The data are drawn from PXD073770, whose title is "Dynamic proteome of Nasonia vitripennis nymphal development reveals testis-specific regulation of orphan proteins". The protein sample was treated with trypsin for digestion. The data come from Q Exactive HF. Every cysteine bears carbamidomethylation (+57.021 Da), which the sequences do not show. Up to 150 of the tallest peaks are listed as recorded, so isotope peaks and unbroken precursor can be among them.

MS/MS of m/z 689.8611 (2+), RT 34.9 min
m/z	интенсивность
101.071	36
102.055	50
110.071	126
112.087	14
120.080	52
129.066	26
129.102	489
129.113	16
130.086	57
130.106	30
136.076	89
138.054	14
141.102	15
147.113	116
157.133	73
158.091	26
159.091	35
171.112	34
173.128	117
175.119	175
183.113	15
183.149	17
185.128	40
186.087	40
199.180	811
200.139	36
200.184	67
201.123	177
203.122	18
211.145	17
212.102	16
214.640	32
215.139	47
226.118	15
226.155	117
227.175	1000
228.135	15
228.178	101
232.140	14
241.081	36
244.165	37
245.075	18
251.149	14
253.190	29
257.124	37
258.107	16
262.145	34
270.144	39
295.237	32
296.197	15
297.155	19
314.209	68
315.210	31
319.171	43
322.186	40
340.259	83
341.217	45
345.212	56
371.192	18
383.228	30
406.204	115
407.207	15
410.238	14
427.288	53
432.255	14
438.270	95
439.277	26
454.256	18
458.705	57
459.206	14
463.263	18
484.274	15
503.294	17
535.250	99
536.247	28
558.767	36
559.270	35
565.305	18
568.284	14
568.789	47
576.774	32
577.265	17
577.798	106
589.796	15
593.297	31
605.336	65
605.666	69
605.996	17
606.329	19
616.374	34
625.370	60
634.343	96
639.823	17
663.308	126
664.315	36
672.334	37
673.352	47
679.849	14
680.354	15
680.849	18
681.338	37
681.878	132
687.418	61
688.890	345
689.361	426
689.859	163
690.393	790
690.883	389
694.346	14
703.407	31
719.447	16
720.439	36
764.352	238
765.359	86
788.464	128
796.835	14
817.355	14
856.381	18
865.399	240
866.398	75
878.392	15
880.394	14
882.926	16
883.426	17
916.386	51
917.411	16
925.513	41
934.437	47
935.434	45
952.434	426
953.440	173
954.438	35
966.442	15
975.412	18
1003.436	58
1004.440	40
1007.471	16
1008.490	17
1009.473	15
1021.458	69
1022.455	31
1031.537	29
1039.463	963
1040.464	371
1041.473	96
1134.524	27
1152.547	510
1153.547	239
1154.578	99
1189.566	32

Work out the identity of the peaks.
y1 +R	175.119
y2 +G	232.140
y3 +S	319.171
y4 +S	406.204
y5 +E	535.250
y6 +Q	663.308
y7 +T	764.352
y8 +T	865.399
y9 +S	952.434
y10 +S	1039.463
y11 +I	1152.547
y11++	576.774
b2 +LL	227.175
b3 +I	340.259
b4 +S	427.288
y1-NH3	158.091
y10-H2O	1021.458
a2	199.180
p++	689.859
internal IS-CO	173.128
internal IS-H2O	183.113
internal IS	201.123
internal QE	258.107
internal LIS-H2O	296.197
internal LIS	314.209
Q immonium	101.071
E immonium	102.055
R-NH3 immonium	112.087
R immonium	129.113
a2 isotope	200.184
b2 isotope	228.178
internal LIS isotope	315.210
y4 isotope	407.207
y6 isotope	664.315
y7 isotope	765.359
y8 isotope	866.398
y9 isotope	953.440
y9 2nd isotope	954.438
y10-H2O isotope	1022.455
y10 isotope	1040.464
y10 2nd isotope	1041.473
y11 isotope	1153.547

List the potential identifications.
#1 LLISSTTQESSGR | near certain

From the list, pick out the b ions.
b2, b3 and b4.

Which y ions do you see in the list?
y1, y2, y3, y4, y5, y6, y7, y8, y9, y10 and y11.

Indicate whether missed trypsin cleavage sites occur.
No missed sites.